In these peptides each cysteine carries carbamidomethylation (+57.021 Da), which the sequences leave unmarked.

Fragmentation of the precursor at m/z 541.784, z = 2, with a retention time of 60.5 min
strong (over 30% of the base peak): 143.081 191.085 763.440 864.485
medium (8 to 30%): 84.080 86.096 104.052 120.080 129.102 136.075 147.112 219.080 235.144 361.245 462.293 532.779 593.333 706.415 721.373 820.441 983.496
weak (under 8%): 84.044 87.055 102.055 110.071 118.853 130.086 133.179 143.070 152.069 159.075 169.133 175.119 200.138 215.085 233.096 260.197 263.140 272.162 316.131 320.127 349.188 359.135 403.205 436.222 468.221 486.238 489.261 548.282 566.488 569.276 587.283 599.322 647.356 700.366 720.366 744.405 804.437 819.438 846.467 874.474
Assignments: 84.08 = immonium K-17, 86.10 = immonium L/I, 104.05 = immonium M, 129.10 = y1-18, 130.09 = y1-17, 147.11 = y1, 159.08 = int. TG, 191.09 = a2, 215.09 = int. MT-18, 219.08 = b2, 233.10 = int. MT, 260.20 = y2, 272.16 = int. TGL, 320.13 = b3, 359.14 = b4-18, 361.25 = y3, 462.29 = y4, 489.26 = y9-18^2+, 532.78 = p-18^2+, 593.33 = y5, 706.42 = y6, 763.44 = y7, 846.47 = y8-18, 864.49 = y8
What it could be: {"SMTGLMTTLK": "99%"}
Chemical formula: C45H83N11O15S2
Intensity explained: 58%
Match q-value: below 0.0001
From protein: Myosin H (TGME49_243250, A0A125YQD4)
Residues: 636-645
Protein's organism: Toxoplasma gondii
Precursor neutral mass: 1081.553 Da
Residues whose order the peaks leave open: S1-M2

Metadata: Species: Toxoplasma gondii ME49. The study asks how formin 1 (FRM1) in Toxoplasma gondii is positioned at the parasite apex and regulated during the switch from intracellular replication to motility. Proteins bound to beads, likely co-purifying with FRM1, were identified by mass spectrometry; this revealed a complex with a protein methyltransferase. The proteins underwent trypsin digestion. What were the spectra measured on? Orbitrap Eclipse.